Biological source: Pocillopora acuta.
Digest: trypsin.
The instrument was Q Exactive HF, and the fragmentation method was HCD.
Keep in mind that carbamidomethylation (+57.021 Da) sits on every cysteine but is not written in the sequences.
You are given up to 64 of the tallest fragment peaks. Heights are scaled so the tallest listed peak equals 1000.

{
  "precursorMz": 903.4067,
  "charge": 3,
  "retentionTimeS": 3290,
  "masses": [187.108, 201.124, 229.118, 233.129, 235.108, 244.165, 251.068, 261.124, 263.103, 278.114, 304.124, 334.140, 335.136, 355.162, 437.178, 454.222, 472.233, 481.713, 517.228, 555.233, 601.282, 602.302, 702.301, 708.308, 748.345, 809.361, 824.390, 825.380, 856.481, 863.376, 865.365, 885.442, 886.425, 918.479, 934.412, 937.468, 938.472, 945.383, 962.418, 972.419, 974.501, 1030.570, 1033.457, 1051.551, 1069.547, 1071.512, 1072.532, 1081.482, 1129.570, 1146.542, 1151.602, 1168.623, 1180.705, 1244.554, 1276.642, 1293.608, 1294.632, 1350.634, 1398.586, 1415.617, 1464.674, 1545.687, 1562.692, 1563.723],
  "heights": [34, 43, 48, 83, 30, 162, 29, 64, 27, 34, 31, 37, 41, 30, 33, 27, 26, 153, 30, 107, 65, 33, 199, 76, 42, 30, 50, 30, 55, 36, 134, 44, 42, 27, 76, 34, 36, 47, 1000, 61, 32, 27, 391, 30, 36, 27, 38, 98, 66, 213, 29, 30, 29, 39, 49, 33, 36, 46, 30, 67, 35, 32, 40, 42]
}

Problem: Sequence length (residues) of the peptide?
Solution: 22 residues.

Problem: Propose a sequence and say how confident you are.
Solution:
#1 DDKLEFDAFYNGFLAPYFGCYR - 0.99

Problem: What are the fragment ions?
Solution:
555.233 → y4
702.301 → y5
865.365 → y6
962.418 → y7
481.713 → y7++
1033.457 → y8
517.228 → y8++
1146.542 → y9
1293.608 → y10
1350.634 → y11
1464.674 → y12
472.233 → b4
601.282 → b5
748.345 → b6
863.376 → b7
934.412 → b8
1081.482 → b9
1244.554 → b10
1415.617 → b12
708.308 → b12++
1562.692 → b13
945.383 → y7-NH3
972.419 → y16-NH3++
1398.586 → b12-NH3
233.129 → internal-PY-CO
235.108 → internal-FD-CO
261.124 → internal-PY
263.103 → internal-FD
278.114 → internal-YN
334.140 → internal-FDA
335.136 → internal-YNG